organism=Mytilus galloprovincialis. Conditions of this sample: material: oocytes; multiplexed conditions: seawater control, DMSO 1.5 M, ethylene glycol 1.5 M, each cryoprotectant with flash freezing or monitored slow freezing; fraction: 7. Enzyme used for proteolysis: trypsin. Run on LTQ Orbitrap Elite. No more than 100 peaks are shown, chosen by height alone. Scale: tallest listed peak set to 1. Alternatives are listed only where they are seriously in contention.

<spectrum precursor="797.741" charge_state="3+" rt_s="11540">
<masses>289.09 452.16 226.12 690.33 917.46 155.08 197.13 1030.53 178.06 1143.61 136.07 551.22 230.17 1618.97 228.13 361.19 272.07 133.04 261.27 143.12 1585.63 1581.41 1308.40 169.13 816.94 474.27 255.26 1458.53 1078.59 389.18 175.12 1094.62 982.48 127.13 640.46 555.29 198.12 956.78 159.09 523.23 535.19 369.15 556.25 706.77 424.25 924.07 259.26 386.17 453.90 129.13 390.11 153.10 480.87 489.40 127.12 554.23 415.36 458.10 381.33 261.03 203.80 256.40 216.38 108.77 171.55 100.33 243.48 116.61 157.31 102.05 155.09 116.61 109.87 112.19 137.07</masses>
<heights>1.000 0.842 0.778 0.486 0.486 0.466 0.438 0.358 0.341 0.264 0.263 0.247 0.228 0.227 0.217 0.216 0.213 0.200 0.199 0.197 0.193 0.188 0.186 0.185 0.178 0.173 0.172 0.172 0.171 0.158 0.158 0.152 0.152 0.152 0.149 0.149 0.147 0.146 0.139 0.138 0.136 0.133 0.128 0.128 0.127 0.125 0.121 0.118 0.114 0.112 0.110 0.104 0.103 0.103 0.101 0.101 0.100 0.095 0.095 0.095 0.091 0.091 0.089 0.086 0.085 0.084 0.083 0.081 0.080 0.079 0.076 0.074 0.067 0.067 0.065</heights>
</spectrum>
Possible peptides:
* C[Carbamidomethyl]QYVPVIPGAYLLNITWNNR (confidence 0.90)
Formula: C110H167N29O29S
Bonds covered: 8 of 19
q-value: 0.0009
Protein match: Filamin (MGAL_10B000650, A0A8B6DL76)
Protein positions: 1796-1815
Protein's organism: Mytilus galloprovincialis
Order not shown by the fragments: C1-Q2, P5-Y11, N14-I15, T16-N19
Fragment annotation:
  175.12 y1
  690.33 y5
  917.46 y7
  1030.53 y8
  1143.61 y9
  289.09 b2
  452.16 b3
  551.22 b4
  386.17 y3-NH3
  272.07 b2-NH3
  133.04 a1
  523.23 a4
  226.12 PGA internal
  389.18 PGAY internal
  136.07 imm Y
  159.09 imm W
  127.12 reporter
  127.13 reporter
  129.13 reporter